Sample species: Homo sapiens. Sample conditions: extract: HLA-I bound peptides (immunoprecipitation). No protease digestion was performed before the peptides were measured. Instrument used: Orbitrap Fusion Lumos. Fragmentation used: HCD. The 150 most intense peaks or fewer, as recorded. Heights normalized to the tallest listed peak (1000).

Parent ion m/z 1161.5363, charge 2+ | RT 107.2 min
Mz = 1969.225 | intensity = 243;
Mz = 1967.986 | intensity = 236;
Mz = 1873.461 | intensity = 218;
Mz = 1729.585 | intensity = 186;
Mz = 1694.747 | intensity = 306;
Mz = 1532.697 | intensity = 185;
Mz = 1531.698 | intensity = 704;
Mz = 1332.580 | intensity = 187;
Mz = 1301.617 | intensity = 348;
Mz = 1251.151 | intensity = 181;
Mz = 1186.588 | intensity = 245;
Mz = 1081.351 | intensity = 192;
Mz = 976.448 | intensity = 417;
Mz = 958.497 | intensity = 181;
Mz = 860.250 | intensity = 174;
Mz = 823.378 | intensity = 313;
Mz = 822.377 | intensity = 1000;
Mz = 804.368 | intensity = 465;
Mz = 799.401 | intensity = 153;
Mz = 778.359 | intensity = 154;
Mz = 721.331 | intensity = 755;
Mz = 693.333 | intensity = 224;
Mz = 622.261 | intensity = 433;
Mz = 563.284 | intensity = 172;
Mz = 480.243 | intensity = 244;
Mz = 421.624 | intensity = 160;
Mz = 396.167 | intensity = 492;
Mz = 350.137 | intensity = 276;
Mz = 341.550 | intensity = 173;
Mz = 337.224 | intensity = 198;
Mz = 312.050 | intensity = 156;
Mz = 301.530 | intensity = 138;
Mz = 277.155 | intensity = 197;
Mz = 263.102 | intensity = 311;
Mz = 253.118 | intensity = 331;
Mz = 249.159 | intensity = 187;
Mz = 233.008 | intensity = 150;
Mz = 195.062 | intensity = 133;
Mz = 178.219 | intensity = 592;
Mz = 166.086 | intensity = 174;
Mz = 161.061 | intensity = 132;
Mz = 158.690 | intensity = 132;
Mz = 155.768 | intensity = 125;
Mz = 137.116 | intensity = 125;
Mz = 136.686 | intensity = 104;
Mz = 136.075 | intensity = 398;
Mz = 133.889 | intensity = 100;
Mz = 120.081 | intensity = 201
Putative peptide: [Gln->pyro-Glu]-QFHPEVTPGPIDTEYLFDSF (99%)
Monoisotopic mass: 2321.0528 Da; Error: +2.2 ppm; Explained intensity: 61%; Bond coverage: 10 of 19; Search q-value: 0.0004; Neutral mass: 2321.058 Da
Peak labels: 166.086 (y1) | 253.118 (y2) | 396.167 (b3) | 622.261 (b5) | 721.331 (b6) | 822.377 (b7) | 976.448 (b9) | 1186.588 (b11) | 1301.617 (b12) | 1531.698 (b14) | 350.137 (y3-H2O) | 804.368 (b7-H2O) | 693.333 (a6) | 249.159 (int YL-CO) | 263.102 (int FD) | 277.155 (int YL) | 480.243 (int PGPID) | 120.081 (immonium F) | 136.075 (immonium Y) | 823.378 (b7 M+1) | 1532.697 (b14 M+1)